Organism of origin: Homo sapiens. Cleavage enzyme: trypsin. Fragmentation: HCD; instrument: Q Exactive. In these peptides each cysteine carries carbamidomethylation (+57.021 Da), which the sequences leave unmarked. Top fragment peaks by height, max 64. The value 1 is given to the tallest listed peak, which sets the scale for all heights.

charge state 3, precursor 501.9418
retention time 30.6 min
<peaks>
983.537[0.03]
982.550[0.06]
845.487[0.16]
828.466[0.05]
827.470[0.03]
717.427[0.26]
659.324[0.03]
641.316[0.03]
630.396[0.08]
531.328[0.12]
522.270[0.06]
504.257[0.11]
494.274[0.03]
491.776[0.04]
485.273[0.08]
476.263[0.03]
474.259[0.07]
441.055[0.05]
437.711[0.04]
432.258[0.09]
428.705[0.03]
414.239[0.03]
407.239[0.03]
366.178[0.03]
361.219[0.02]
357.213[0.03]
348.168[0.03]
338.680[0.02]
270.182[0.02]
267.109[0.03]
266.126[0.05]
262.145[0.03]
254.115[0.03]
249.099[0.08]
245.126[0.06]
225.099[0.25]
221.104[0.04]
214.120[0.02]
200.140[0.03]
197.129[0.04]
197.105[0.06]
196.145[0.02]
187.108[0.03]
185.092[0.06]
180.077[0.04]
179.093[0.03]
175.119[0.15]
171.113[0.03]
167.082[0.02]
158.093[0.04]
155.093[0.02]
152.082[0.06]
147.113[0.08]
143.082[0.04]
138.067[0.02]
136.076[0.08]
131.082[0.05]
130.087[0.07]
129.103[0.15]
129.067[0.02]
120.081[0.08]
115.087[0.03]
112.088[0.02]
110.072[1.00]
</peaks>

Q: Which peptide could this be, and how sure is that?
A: HSPSIHQSVVAVSR
Certainty: near certain, 99%

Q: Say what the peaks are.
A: y1 = 175.119, y3 = 361.219, y4 = 432.258, y5 = 531.328, y6 = 630.396, y7 = 717.427, y8 = 845.487, y9 = 982.550, y9++ = 491.776, b2 = 225.099, b5 = 522.270, b6 = 659.324, b8++ = 437.711, y1-NH3 = 158.093, y2-NH3 = 245.126, y8-H2O = 827.470, y8-NH3 = 828.466, b5-H2O = 504.257, b6-H2O = 641.316, b8-H2O++ = 428.705, a2 = 197.105, a5 = 494.274, internal SP-H2O = 167.082, internal VA = 171.113, internal SP = 185.092, internal SV = 187.108, internal HQ = 266.126, internal VVA = 270.182, internal SVVA = 357.213, internal QSVV = 414.239, imm(H) = 110.072, imm(R-NH3) = 112.088

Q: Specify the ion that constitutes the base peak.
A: What appears at m/z 110.072 is imm(H), namely the immonium ion of histidine.